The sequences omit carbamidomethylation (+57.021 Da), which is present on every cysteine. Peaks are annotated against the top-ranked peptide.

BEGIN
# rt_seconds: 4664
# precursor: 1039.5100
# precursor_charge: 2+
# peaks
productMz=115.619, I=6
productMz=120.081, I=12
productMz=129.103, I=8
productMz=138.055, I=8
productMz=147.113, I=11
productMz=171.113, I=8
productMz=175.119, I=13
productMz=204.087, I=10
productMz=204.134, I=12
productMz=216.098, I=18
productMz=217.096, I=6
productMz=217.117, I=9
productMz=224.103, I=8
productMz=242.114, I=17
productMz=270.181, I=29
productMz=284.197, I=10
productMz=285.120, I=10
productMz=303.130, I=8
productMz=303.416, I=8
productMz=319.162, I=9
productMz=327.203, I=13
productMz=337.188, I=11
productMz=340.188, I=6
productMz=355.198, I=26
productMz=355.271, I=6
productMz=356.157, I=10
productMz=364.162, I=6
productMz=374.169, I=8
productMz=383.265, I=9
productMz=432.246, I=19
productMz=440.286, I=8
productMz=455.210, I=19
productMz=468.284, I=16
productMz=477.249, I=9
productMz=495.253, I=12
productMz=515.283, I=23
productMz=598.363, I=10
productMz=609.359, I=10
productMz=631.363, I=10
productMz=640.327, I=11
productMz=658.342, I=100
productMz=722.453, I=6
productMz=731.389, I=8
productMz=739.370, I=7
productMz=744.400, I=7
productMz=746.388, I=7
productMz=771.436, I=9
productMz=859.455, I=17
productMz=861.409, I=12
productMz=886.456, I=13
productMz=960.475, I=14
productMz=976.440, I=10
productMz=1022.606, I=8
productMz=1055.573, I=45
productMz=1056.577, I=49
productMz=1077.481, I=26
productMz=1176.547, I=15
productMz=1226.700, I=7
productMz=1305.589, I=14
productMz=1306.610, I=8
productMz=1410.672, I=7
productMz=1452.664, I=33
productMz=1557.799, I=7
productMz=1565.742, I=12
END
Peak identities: {"y12": 1452.664, "PGSL internal": 355.198, "y9": 1077.481, "PGS internal": 242.114, "PGSLI internal": 468.284, "y10": 1176.547, "y11": 1305.589, "y17²⁺": 960.475, "y1": 175.119, "y13": 1565.742, "b6-H2O": 495.253, "F immonium": 120.081, "y7": 861.409, "y8": 976.440, "y5": 631.363, "PGS-H2O internal": 224.103, "y6": 746.388}
Proposed peptide: SAPGSLIFEVTDDDQQSLR - high, 99%
Theoretical neutral mass: 2076.9964 Da | Precursor error: +4.4 ppm | Explained intensity: 29% | Bonds covered: 11 of 18 | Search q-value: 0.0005 | Source protein: Cadherin-17 (Cdh17, Q9R100) | Position in protein: 680-698 | Precursor neutral mass: 2077.005 Da | Residues the ladder does not order: S1-A2, P3-L6, Q15-L18

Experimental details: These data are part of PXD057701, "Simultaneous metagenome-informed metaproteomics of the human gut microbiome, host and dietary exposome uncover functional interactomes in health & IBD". Species in the dataset: Homo sapiens and Mus musculus. The digest was prepared with trypsin. Fragmentation | HCD.